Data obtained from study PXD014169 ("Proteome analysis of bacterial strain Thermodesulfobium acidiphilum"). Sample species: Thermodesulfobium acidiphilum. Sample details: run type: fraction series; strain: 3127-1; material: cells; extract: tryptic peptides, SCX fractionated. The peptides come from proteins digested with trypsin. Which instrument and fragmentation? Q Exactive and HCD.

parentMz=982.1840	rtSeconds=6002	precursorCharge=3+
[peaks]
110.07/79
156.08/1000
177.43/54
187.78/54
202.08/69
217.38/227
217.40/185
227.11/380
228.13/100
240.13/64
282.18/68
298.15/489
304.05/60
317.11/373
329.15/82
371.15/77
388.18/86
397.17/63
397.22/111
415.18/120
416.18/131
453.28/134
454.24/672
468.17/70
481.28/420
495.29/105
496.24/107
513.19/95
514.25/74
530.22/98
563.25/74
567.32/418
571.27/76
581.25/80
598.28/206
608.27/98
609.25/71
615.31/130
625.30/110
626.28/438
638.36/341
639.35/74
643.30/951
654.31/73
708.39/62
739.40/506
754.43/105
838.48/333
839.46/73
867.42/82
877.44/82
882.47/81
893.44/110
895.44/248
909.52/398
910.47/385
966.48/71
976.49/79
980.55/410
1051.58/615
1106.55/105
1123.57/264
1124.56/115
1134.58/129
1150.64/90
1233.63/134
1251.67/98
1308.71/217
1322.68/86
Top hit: SNDVNLPGIGGVPSETVGTVAAAVTALGVAAH (99%)
Monoisotopic mass: 2943.5302 Da
Cleavages seen: 20 of 31
Taxon: Thermodesulfobium acidiphilum
Observed mass: 2943.530 Da
Stretches of unproven order: S1-N2, P7-V12, P13-V17, G18-T19
Peak assignments: 110.07: Imm-H, 156.08: y1, 202.08: b2, 227.11: y2, 228.13: internal NL, 298.15: y3, 317.11: b3, 329.15: internal NDV, 388.18: a4, 397.22: y4, 415.18: internal PSET, 416.18: b4, 454.24: y5, 481.28: internal PGIGGV, 513.19: b5-NH3, 514.25: internal PSETV, 530.22: b5, 567.32: y6, 571.27: internal PSETVG, 615.31: a6, 625.30: b6-H2O, 626.28: b6-NH3, 638.36: y7, 643.30: b6, 739.40: y8, 838.48: y9, 893.44: b9-NH3, 909.52: y10, 980.55: y11, 1051.58: y12, 1106.55: b12-NH3, 1123.57: b12, 1150.64: y13, 1308.71: y15